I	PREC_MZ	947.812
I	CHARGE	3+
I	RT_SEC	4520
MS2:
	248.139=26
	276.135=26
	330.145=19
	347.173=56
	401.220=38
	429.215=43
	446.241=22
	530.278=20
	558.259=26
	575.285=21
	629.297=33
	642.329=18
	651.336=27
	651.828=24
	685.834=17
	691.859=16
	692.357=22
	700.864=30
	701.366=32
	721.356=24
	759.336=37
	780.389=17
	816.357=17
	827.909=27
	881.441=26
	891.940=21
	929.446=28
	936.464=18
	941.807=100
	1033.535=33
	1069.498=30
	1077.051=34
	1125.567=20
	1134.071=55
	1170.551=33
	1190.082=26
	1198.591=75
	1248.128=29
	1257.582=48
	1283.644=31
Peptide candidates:
* QFAAE[+14.0157]NTGILQNVAISTGMTENDFKK: 85%
Elemental formula: C123H197N33O42S | Calculated monoisotopic mass: 2840.4015 Da | Share of listed intensity explained: 54% | Cleavages seen: 12 of 25 | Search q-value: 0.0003 | Observed mass: 2840.414 Da | Stretches of unproven order: Q1-F2, A4-T7, G8-L10, N12-V13, G18-M19, E21-K26
Fragment annotation: 941.807 [p-H2O+++]; 347.173 [b3]; 1257.582 [y11]; 759.336 [b7-NH3]; 1170.551 [y10]; 629.297 [y11++]; 1033.535 [y19++]; 1283.644 [y24++]; 1069.498 [y9]; 1248.128 [y23++]; 929.446 [b9-NH3]; 827.909 [y15++]; 276.135 [b2]; 881.441 [y7]; 248.139 [a2]; 721.356 [y13++]; 891.940 [y16++]; 330.145 [b3-NH3]; 780.389 [y6]; 816.357 [b8-NH3]; 685.834 [y12++]

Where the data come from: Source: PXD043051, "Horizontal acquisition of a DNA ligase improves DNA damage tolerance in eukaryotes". Organism of origin: Adineta vaga. Sample conditions: material: whole animal soluble protein extract. Protease used: trypsin. Instrument of acquisition: timsTOF Pro.